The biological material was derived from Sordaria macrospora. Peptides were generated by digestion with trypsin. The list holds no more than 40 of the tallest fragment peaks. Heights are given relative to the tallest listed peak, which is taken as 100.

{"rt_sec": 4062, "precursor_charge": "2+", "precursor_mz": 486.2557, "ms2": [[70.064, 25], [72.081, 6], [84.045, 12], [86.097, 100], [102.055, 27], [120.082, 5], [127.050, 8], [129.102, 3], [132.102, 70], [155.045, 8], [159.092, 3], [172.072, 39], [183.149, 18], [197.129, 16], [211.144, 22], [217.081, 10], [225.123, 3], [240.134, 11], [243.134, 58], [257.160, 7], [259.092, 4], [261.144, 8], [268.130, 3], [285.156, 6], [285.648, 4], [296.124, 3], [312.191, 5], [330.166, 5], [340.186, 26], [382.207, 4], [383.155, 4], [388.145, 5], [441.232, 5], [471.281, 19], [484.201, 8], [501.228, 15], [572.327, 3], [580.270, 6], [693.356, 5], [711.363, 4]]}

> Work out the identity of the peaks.
70.064 imm(P) | 84.045 imm(E-H2O) | 86.097 imm(L/I) | 102.055 imm(E) | 132.102 y1 | 155.045 b2-NH3 | 172.072 b2 | 183.149 internal-PL-CO | 211.144 internal-PL | 217.081 internal-DT | 243.134 y2-H2O | 257.160 a3 | 261.144 y2 | 268.130 b3-NH3 | 285.156 b3 | 312.191 internal-TPL | 330.166 internal-IDT | 340.186 internal-PLE | 383.155 b4-NH3 | 441.232 internal-TPLE | 471.281 y4 | 484.201 b5-NH3 | 501.228 b5 | 572.327 y5 | 580.270 b6-H2O | 693.356 b7-H2O | 711.363 b7

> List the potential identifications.
GNIDTPLEL [99%]

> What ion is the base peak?
m/z 86.097, ion imm(L/I), the immonium ion of leucine or isoleucine.